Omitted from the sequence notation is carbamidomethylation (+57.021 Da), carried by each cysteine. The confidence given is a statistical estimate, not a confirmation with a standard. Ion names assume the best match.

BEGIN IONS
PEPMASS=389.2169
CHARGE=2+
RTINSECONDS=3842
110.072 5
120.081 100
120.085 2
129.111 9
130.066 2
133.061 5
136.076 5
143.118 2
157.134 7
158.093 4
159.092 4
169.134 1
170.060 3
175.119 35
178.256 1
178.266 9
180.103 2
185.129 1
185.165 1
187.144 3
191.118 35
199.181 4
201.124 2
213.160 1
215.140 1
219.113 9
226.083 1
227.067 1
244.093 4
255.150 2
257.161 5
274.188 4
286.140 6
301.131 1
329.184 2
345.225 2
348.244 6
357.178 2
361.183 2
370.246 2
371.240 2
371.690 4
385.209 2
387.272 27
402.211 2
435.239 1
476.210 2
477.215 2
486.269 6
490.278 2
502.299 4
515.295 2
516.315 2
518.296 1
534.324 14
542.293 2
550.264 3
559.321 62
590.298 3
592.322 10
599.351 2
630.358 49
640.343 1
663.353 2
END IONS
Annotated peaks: 175.12: y1, 274.19: y2, 387.27: y3, 502.30: y4, 559.32: y5, 630.36: y6, 219.11: b2, 158.09: y1-NH3, 257.16: y2-NH3, 370.25: y3-NH3, 542.29: y5-NH3, 191.12: a2, 185.17: internal LV-CO, 213.16: internal LV, 244.09: internal AGD, 286.14: internal GDL, 357.18: internal AGDL, 385.21: internal GDLV, 120.08: Imm-F
Peptide matches:
- FAGDLVR - firm, 99%
Mods: none
Mass error: +1.5 ppm
Share of listed intensity explained: 70%
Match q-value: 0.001
Protein match: Transporter, permease protein (RHE_CH04008, Q2K334)
Location: 238-244
Order taken from the database: none

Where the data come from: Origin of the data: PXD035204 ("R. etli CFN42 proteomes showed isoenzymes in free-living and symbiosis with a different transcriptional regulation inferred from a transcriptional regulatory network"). The material is from Rhizobium etli CFN 42. Sample conditions: strain: CFN42; material: free-living cells; setting: free-living culture; time: 6 h growth; medium: minimal medium with ammonium chloride and succinate. Digest: trypsin. Mass spectrometer: LTQ. Fragmentation method: HCD.